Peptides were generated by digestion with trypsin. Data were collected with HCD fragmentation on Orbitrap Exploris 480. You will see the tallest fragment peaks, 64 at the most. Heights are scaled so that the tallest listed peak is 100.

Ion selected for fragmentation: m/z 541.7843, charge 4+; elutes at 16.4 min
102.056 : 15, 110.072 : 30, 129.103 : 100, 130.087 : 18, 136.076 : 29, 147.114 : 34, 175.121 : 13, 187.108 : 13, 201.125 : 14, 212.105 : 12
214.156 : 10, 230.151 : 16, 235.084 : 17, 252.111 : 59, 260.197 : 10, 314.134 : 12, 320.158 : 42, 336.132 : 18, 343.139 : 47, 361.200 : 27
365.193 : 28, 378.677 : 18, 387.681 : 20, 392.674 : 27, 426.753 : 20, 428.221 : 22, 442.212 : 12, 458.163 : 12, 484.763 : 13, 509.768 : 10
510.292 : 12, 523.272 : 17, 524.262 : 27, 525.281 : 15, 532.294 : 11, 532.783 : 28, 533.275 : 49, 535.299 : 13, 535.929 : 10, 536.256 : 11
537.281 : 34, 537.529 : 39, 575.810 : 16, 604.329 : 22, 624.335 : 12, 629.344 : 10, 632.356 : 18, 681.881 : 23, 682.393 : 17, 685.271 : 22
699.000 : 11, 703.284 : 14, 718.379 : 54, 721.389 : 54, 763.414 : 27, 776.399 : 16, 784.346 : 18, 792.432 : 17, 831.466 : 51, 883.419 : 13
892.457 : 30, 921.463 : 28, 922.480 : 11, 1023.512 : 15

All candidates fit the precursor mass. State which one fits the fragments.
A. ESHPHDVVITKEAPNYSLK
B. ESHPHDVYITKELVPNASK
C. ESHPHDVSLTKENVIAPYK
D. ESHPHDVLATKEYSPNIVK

Answer: A (ESHPHDVVITKEAPNYSLK). Matches among the b and y ions: 14 for A, 4 for B, 4 for C and 4 for D.

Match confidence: 99%
Ion assignments: a1+ = 102.056, H immonium = 110.072, y1-H2O+ = 129.103, y1-NH3+ = 130.087, Y immonium = 136.076, y1+ = 147.114, int SL = 201.125, int PN = 212.105, int TK = 230.151, y2+ = 260.197, b3-H2O+ = 336.132, b6-H2O++ = 343.139, y6++ = 361.200, b7-H2O++ = 392.674, b8-H2O++ = 442.212, y4+ = 510.292, y9++ = 525.281, parent-H2O++++ = 537.281, parent-NH3++++ = 537.529, y10++ = 575.810, y16+++ = 604.329, y5+ = 624.335, y11++ = 632.356, y12++ = 681.881, b6-H2O+ = 685.271, b6+ = 703.284, y6+ = 721.389, b7-H2O+ = 784.346, y7+ = 792.432, b8-H2O+ = 883.419, y8+ = 921.463